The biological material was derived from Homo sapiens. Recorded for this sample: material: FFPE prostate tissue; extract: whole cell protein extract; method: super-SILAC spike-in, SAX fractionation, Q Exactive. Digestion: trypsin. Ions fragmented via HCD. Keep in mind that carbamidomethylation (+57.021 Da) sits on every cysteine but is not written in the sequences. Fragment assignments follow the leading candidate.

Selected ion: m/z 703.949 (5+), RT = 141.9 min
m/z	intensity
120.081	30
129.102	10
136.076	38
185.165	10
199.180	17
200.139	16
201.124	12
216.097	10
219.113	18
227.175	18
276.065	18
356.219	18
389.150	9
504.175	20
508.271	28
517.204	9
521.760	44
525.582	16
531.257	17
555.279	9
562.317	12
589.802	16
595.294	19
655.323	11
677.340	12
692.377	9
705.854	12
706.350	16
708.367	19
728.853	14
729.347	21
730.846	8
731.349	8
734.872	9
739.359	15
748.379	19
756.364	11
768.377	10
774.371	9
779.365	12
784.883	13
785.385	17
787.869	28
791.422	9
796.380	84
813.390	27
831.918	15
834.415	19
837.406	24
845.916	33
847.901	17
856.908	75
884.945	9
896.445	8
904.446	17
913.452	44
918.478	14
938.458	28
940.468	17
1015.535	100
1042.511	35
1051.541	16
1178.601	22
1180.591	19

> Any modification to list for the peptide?
No, nothing to report.

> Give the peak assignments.
y4 562.32
y5 677.34
y6 748.38
y8 918.48
y9 1015.54
y9²⁺ 508.27
y10 1178.60
y10²⁺ 589.80
y11²⁺ 655.32
y12²⁺ 705.85
y13²⁺ 756.36
y14²⁺ 784.88
y15²⁺ 813.39
y16²⁺ 856.91
y17²⁺ 913.45
b2 276.07
b3 389.15
b4 504.18
b12²⁺ 739.36
b13²⁺ 796.38
b13³⁺ 531.26
b14²⁺ 845.92
y1-H2O 129.10
y6-NH3 731.35
y16-H2O²⁺ 847.90
y17-H2O²⁺ 904.45
b12-NH3²⁺ 730.85
b13-NH3²⁺ 787.87
b14-NH3²⁺ 837.41
int(LS) 201.12
int(GGT) 216.10
immonium Y 136.08
y12²⁺ 13C 706.35
y14²⁺ 13C 785.39

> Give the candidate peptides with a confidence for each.
CDIDIRKDLYANNVLSGGTTMYPGIADRMQK
Assignment confidence: 99%
Other possibilities: none

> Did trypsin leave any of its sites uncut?
3; cleavage was missed after R6, K7 and R28.

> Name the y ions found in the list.
y4, y5, y6, y8, y9, y10, y11, y12, y13, y14, y15, y16 and y17.

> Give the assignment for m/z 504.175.
m/z 504.175: b4, the first 4 residues (CDID), charge 1+.